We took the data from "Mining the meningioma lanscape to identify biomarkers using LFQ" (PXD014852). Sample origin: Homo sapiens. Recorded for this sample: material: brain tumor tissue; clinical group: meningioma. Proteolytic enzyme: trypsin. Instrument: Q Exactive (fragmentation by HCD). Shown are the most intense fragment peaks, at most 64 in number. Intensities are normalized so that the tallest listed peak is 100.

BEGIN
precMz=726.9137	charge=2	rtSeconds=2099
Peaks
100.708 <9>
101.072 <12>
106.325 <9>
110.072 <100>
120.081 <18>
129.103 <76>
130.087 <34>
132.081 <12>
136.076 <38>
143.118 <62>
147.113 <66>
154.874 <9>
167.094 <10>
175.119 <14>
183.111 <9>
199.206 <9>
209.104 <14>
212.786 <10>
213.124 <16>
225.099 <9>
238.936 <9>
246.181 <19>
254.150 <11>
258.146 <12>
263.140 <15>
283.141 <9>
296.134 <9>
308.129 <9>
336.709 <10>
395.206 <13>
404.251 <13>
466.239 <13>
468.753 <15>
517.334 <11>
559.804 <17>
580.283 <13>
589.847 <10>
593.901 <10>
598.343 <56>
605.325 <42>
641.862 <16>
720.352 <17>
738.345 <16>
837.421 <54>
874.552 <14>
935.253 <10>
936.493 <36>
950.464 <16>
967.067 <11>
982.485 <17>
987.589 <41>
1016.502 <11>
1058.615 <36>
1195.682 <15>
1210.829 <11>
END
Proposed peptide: [Carbamidomethyl]-LSHANSAVVLSAVK (confidence 0.80)
Precursor neutral mass: 1451.813 Da
Interpreted peaks: 110.072 (H immonium) | 129.103 (y1-H2O) | 130.087 (y1-NH3) | 143.118 (a1) | 147.113 (y1) | 209.104 (int(HA)) | 225.099 (int(SH)) | 246.181 (y2) | 258.146 (b2) | 296.134 (int(SHA)) | 395.206 (b3) | 404.251 (y4) | 466.239 (b4) | 468.753 (b9++) | 517.334 (y5) | 559.804 (b11-H2O++) | 580.283 (b5) | 598.343 (y12++) | 641.862 (y13++) | 720.352 (b7-H2O) | 738.345 (b7) | 837.421 (b8) | 936.493 (b9) | 987.589 (y10) | 1058.615 (y11) | 1195.682 (y12)